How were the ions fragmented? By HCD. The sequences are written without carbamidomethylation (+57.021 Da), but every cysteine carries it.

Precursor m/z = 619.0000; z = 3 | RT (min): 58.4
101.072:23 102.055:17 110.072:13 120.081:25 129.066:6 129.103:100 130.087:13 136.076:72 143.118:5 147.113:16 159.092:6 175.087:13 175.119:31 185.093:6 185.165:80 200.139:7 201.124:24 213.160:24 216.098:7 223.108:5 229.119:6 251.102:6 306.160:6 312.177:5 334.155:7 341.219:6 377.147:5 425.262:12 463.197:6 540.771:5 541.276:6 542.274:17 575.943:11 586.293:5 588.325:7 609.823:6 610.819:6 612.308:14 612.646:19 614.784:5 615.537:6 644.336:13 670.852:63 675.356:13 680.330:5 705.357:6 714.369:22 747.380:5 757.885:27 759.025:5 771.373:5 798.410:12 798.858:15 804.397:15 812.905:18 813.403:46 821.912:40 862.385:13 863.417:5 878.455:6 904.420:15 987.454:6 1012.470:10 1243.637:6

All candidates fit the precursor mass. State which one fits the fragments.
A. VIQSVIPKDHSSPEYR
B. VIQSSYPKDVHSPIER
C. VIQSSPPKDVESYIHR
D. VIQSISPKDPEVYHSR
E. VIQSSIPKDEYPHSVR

C fits best.

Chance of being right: 0.90
Ion assignments:
mz,ion
175.119,y1
312.177,y2
425.262,y3
588.325,y4
675.356,y5
804.397,y6
1243.637,y10
670.852,y11^2
714.369,y12^2
757.885,y13^2
821.912,y14^2
878.455,y15^2
213.160,b2
341.219,b3
705.357,y12-H2O^2
812.905,y14-H2O^2
813.403,y14-NH3^2
185.165,a2
185.093,int. SP
201.124,int. VE-CO
216.098,int. QS
223.108,int. SY-CO
229.119,int. VE
251.102,int. SY
101.072,imm Q
102.055,imm E
110.072,imm H
136.076,imm Y